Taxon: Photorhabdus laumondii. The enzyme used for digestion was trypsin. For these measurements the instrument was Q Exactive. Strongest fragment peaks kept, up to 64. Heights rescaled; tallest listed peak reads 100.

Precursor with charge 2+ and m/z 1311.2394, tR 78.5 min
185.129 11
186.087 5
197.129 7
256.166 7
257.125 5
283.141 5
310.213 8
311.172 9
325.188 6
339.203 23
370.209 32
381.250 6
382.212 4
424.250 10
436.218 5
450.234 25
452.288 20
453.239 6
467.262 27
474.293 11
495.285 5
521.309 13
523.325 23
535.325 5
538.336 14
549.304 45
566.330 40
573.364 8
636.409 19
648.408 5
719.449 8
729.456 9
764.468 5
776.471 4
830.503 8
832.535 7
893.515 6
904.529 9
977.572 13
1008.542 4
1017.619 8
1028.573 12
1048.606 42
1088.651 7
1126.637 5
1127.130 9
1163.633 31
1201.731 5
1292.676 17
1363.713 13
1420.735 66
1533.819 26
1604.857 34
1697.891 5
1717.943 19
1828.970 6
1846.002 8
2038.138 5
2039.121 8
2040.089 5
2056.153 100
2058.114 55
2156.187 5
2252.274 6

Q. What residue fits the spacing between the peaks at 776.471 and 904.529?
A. Here the gap is 128.058, a match for glutamine (Q) with its residue mass of 128.059.

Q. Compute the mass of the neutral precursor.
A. 2620.464 Da; that is (m/z − 1.00728) times 2.

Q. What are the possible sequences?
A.
* LAANPVPLQLAIGAEDAFTGVVDLVK	0.99

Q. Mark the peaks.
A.
- y4, 474.293
- y5, 573.364
- y7, 729.456
- y8, 830.503
- y9, 977.572
- y10, 1048.606
- y11, 1163.633
- y12, 1292.676
- y13, 1363.713
- y14, 1420.735
- y15, 1533.819
- y16, 1604.857
- y17, 1717.943
- y18, 1846.002
- y20, 2056.153
- y20 2+, 1028.573
- y22, 2252.274
- y22 2+, 1126.637
- b2, 185.129
- b3, 256.166
- b4, 370.209
- b5, 467.262
- b6, 566.330
- b8, 776.471
- b9, 904.529
- b10, 1017.619
- b11, 1088.651
- b12, 1201.731
- y18-NH3, 1828.970
- y20-H2O, 2038.138
- y20-NH3, 2039.121
- b5-NH3, 450.234
- b6-NH3, 549.304
- a6, 538.336
- int(AN), 186.087
- int(PV), 197.129
- int(AAN), 257.125
- int(ANP), 283.141
- int(VPL), 310.213
- int(NPV), 311.172
- int(PLQ), 339.203
- int(ANPV), 382.212
- int(PLQL), 452.288
- int(PLQLA), 523.325
- int(PVPLQ), 535.325
- int(PLQLAI), 636.409
- int(PVPLQL), 648.408
- y22 2+ iso1, 1127.130

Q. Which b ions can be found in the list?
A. b2, b3, b4, b5, b6, b8, b9, b10, b11 and b12.

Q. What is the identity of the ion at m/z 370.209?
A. m/z 370.209 is due to b4, that is, the first 4 residues (LAAN), charge 1+.